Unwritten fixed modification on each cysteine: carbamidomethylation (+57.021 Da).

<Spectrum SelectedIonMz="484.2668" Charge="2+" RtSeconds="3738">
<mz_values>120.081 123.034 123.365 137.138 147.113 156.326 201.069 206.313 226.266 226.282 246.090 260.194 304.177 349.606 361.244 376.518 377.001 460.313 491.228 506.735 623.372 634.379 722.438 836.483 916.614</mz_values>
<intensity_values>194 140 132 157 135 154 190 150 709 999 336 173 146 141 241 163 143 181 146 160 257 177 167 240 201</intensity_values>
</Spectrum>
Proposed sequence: MNVYVTLK
Probability correct: 0.99
Modified residues: none
Formula: C44H74N10O12S
Backbone bonds with an ion: 7 of 7
Precursor neutral mass: 966.519 Da
Order taken from the database: none
Fragment annotation: 246.090: b2 | 623.372: y5 | 361.244: y3 | 836.483: y7 | 460.313: y4 | 260.194: y2 | 722.438: y6 | 147.113: y1

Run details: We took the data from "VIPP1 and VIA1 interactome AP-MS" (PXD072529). Organisms in this study: Synechocystis sp. PCC 6803 and Chlamydomonas reinhardtii. Experimental condition: extract: co-immunoprecipitation eluate, in-gel trypsin digest. Enzyme used for proteolysis: trypsin. The fragments were produced by HCD.